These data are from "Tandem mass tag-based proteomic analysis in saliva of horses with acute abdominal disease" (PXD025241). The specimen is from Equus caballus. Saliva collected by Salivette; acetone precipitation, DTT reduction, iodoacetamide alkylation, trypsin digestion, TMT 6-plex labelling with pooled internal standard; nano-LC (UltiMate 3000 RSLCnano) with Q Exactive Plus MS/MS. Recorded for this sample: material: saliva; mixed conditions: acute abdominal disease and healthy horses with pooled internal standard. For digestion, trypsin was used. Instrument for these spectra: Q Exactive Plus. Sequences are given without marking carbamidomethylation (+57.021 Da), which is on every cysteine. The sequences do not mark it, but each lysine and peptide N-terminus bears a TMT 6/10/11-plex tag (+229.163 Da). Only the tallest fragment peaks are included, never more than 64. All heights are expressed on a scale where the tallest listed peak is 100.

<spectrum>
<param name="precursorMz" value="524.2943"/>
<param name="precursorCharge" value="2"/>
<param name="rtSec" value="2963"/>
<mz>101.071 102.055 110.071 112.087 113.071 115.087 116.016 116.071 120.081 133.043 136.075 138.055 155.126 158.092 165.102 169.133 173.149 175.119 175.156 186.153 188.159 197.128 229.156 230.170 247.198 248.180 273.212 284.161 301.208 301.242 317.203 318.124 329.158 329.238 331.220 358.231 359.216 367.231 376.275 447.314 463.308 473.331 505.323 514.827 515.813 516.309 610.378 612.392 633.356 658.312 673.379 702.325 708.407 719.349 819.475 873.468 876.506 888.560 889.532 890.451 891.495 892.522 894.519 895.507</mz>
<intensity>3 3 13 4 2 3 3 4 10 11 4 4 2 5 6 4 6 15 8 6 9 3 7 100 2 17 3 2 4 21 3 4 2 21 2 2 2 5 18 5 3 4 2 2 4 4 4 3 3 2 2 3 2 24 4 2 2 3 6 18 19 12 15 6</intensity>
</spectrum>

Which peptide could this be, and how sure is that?
VPVSTCR 0.85

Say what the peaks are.
112.087 (imm. R-NH3), 133.043 (imm. C(cam)), 158.092 (y_1-NH3), 175.119 (y_1), 230.170 (intact tag), 301.242 (a_1), 318.124 (y_2-NH3), 329.238 (b_1), 612.392 (b_4), 702.325 (y_6-NH3), 719.349 (y_6), 873.468 (b_6)